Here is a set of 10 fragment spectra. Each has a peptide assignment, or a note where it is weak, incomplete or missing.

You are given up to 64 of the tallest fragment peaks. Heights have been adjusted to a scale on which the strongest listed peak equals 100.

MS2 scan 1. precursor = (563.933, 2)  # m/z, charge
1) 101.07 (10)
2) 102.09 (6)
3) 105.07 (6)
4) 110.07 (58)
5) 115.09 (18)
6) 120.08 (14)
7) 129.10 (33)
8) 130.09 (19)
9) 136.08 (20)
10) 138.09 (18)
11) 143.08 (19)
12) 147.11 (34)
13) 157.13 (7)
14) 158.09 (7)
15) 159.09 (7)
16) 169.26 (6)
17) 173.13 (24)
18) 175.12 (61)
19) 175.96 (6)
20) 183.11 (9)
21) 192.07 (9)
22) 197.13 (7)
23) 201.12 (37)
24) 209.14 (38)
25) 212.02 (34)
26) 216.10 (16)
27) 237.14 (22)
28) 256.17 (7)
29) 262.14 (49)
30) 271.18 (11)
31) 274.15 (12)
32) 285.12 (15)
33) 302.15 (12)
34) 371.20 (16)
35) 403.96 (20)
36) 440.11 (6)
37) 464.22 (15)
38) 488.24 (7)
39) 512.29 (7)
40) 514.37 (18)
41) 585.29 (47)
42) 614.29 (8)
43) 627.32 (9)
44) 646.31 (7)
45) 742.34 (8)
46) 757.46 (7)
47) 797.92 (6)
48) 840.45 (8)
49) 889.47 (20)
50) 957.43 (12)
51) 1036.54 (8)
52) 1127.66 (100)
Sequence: no peptide assigned

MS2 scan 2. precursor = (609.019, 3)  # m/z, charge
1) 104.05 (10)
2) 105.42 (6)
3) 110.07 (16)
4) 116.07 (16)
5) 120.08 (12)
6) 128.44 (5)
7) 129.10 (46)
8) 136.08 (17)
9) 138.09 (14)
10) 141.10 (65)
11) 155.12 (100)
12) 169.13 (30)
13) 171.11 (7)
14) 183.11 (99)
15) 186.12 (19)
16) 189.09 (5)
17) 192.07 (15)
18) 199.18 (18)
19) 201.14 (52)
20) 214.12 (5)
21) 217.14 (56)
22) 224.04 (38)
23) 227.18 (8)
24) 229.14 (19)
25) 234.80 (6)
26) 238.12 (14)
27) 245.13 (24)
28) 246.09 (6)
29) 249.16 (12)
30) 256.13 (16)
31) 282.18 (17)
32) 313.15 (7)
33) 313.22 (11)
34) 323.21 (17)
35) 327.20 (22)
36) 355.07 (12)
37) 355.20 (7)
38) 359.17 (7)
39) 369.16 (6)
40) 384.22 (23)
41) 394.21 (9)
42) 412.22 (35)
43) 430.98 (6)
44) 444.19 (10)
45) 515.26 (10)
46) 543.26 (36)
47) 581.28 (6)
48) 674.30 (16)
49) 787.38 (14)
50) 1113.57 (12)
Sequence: no peptide assigned

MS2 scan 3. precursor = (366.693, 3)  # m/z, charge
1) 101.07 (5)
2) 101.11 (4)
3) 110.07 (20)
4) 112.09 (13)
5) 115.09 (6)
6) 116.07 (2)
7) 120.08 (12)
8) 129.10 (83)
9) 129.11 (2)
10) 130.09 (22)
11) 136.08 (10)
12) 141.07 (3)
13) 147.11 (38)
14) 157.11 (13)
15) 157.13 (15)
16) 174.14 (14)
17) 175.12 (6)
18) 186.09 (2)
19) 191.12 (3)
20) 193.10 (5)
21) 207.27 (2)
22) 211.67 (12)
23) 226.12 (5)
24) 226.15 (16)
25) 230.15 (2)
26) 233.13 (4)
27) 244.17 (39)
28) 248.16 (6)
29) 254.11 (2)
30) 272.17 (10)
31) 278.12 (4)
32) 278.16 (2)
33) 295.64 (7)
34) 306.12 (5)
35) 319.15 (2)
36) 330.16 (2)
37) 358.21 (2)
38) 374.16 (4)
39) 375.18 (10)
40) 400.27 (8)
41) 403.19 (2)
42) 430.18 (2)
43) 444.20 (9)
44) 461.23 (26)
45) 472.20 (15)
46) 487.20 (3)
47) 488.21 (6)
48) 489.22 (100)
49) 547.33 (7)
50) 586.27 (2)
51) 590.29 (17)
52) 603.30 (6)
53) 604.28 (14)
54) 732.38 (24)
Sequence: no peptide assigned

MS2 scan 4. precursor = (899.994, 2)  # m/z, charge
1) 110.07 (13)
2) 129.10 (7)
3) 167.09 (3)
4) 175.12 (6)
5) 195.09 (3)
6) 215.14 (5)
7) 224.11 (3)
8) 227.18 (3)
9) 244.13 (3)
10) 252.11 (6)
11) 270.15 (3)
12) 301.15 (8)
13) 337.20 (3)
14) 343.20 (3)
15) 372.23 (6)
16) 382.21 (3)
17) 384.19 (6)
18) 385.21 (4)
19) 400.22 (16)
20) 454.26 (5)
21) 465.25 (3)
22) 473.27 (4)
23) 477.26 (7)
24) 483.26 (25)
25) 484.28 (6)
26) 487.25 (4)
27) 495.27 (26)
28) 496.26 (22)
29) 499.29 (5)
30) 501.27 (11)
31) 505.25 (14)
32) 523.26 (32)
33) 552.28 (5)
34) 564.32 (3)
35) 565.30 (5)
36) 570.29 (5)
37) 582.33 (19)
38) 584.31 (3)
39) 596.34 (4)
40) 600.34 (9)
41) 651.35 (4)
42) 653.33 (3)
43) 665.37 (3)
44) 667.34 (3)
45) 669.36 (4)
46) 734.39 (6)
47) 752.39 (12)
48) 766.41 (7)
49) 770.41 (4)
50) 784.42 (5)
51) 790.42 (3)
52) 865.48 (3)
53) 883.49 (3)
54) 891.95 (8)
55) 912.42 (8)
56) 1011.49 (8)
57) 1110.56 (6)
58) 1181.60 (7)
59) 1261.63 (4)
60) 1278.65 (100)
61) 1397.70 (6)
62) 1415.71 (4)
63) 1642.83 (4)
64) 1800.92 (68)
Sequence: unknown

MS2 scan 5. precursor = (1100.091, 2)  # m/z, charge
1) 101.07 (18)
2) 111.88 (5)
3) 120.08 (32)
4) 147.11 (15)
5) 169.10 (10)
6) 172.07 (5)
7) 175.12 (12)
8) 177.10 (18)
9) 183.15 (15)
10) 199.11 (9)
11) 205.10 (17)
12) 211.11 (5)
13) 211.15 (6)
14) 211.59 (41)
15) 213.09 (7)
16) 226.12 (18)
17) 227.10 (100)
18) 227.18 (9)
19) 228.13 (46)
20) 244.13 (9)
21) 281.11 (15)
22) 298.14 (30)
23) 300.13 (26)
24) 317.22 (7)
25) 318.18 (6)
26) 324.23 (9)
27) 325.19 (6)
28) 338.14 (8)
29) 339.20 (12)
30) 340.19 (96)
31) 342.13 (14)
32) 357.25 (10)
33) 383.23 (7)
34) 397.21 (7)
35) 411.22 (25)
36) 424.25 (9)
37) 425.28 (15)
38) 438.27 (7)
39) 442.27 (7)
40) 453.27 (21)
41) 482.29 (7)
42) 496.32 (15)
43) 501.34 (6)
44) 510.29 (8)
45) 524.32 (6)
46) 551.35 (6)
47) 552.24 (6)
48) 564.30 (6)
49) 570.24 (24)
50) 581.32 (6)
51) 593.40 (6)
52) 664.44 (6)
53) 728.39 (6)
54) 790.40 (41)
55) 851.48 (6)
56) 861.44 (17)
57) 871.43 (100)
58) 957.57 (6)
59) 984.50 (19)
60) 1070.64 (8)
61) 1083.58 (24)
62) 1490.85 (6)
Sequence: none found

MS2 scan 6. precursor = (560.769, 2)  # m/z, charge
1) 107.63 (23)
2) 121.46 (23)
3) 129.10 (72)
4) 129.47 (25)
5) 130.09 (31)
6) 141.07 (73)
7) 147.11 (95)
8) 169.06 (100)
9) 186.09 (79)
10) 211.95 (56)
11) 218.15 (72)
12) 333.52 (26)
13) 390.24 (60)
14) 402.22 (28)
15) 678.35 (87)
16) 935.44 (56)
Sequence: DNVNMLSEAK
Match probability: 75%
Other possibilities: something unlisted (prob. 25%)
Ions assigned:
| m/z | ion |
|---|---|
| 129.10 | y1-H2O+ |
| 130.09 | y1-NH3+ |
| 147.11 | y1+ |
| 218.15 | y2+ |
| 678.35 | y6+ |

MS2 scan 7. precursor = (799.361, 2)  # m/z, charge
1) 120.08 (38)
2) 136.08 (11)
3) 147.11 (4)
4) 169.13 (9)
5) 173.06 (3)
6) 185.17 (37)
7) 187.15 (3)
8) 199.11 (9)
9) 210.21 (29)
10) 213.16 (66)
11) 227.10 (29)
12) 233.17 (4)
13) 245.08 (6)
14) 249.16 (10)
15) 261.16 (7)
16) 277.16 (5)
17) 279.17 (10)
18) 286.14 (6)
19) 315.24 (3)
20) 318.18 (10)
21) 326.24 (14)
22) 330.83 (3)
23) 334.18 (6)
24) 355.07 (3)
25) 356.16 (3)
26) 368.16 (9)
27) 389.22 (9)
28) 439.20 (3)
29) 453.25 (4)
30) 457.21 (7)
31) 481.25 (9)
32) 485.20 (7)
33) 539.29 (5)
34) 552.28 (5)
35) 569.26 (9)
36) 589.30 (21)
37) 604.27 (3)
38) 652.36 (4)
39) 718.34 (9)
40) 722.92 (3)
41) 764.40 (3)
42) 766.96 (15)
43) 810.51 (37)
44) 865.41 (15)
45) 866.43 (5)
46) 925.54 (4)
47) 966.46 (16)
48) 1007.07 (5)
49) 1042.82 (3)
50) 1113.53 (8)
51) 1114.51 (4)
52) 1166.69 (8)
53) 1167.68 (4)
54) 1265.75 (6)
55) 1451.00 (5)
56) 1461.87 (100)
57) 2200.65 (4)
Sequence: (-17.03)-QFPEFTFEPSETR
Match probability: 95%
Other possibilities: none
From protein: Sulfate adenylyltransferase (sat, O34764)
Ions assigned:
| m/z | ion |
|---|---|
| 120.08 | imm F |
| 356.16 | b3+ |
| 457.21 | a4+ |
| 485.20 | b4+ |
| 589.30 | y5+ |
| 718.34 | y6+ |
| 865.41 | y7+ |
| 966.46 | y8+ |
| 1113.53 | y9+ |

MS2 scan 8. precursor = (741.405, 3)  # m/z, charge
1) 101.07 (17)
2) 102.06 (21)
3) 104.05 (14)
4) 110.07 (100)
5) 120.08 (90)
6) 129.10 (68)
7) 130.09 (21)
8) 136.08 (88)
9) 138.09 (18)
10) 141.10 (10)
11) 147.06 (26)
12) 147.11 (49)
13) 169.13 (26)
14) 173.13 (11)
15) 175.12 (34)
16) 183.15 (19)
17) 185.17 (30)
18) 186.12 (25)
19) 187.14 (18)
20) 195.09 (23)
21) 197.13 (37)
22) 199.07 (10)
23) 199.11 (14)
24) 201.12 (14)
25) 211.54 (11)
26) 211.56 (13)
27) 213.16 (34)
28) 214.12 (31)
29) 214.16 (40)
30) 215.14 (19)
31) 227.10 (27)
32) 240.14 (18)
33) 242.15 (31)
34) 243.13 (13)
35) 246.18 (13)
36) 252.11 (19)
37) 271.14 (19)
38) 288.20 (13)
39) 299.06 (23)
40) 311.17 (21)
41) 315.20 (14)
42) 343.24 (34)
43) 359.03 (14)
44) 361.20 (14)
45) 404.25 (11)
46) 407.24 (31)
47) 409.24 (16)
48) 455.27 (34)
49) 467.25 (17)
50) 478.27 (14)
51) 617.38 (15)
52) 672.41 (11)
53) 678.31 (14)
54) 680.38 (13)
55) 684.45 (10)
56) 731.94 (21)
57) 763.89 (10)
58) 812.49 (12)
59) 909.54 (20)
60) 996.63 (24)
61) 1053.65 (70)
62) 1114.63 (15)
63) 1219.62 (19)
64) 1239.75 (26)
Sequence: no reliable match

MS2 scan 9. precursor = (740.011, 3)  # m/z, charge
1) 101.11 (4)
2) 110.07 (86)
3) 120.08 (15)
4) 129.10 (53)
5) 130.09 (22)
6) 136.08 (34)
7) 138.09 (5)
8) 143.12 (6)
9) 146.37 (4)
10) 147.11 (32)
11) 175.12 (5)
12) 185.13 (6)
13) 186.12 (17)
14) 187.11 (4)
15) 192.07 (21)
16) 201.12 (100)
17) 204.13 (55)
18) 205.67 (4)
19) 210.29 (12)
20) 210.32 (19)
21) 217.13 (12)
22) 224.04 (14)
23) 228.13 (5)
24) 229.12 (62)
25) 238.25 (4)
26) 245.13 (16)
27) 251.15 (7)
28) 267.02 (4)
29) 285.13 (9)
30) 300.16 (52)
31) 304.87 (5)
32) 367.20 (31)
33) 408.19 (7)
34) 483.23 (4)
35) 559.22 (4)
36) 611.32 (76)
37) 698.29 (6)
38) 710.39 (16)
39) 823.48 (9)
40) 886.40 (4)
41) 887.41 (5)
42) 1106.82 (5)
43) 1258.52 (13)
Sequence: DIAFHSM[+15.9949]C[+71.0371]EHHLVPFYGK
Match probability: 90%
Other possibilities: none
From protein: GTP cyclohydrolase 1 (folE, P19465)
Ions assigned:
| m/z | ion |
|---|---|
| 101.11 | imm K |
| 110.07 | imm H |
| 120.08 | imm F |
| 129.10 | y1-H2O+ |
| 130.09 | y1-NH3+ |
| 136.08 | imm Y |
| 147.11 | y1+ |
| 185.13 | int(IA) |
| 186.12 | y2-H2O+ |
| 187.11 | y2-NH3+ |
| 201.12 | a2+ |
| 204.13 | y2+ |
| 217.13 | int(PF-CO) |
| 229.12 | b2+ |
| 245.13 | int(PF) |
| 251.15 | int(HL) |
| 285.13 | int(FH) |
| 300.16 | b3+ |
| 367.20 | y3+ |
| 408.19 | int(PFY) |
| 611.32 | y5+ |
| 698.29 | b11++ |
| 710.39 | y6+ |
| 823.48 | y7+ |
| 886.40 | y14++ |
| 1258.52 | b10+ |

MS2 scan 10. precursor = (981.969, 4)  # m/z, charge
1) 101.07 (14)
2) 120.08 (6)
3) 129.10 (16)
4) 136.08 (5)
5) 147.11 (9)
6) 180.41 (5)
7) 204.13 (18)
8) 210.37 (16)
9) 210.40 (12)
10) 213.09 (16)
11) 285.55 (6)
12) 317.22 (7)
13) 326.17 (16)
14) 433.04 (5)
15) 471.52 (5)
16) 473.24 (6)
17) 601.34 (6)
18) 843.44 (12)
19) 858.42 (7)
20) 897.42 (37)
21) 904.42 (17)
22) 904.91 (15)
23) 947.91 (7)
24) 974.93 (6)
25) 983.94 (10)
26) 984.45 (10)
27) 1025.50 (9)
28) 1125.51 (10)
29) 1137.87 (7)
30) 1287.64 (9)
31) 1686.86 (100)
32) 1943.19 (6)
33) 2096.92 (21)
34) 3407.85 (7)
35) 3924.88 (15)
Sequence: GAQTASHMIKPDLFFALDASPANDM(+15.99)SGDKNEFGQLGK
Match probability: 55%
Other possibilities: something unlisted (prob. 45%)
Ions assigned:
| m/z | ion |
|---|---|
| 101.07 | a2+ |
| 120.08 | imm F |
| 129.10 | y1-H2O+ |
| 147.11 | y1+ |
| 204.13 | y2+ |
| 317.22 | y3+ |
| 326.17 | int(PDL) |
| 858.42 | b16++ |
| 897.42 | b9+ |
| 1025.50 | b10+ |
| 2096.92 | y20+ |

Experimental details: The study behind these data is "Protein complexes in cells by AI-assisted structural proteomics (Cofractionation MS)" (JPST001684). The sample was sourced from Bacillus subtilis subsp. subtilis str. 168. Digestion: trypsin. Source instrument: Q Exactive.